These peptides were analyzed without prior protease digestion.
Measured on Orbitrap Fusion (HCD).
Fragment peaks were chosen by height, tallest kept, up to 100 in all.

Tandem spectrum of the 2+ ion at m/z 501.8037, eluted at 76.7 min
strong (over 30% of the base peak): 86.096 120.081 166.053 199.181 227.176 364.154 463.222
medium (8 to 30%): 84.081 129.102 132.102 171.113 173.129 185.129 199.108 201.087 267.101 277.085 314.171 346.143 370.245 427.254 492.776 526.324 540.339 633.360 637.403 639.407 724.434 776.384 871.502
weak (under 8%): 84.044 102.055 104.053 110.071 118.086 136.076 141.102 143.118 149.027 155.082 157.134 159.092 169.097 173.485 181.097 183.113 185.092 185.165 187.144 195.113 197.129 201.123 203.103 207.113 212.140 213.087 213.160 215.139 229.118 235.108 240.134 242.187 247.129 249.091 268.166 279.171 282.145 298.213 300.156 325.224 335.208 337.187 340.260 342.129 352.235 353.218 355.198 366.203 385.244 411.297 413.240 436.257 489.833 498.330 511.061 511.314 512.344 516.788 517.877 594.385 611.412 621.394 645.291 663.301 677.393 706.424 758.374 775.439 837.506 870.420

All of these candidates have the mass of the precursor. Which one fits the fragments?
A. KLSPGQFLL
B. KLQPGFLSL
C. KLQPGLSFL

Candidate C: KLQPGLSFL. Compare the matched b and y ions: 4 for A, 6 for B and 10 for C.

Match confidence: 99%
Annotation: y1 +L = 132.102, y2 +F = 279.171, y3 +S = 366.203, y6 +PGL = 633.360, b2 +KL = 242.187, b3 +Q = 370.245, b6 +PGL = 637.403, b7 +S = 724.434, b8 +F = 871.502, b8^2+ = 436.257, b3-18 = 352.235, b3-17 = 353.218, b7-18 = 706.424, b8-18^2+ = 427.254, internal PGL = 268.166, internal PGLS = 355.198, imm(Q-17) = 84.044, imm(K-17) = 84.081, imm(L/I) = 86.096, imm(F) = 120.081
Probably mixed in: ILLAEVPTM[Oxidation] (2+), giving y1 = 166.053, b2 = 227.176, y2 = 267.101, b3 = 340.260, y3 = 364.154, b4 = 411.297, y4 = 463.222, b5 = 540.339, b6 = 639.407, y6 = 663.301, y7 = 776.384, b8 = 837.506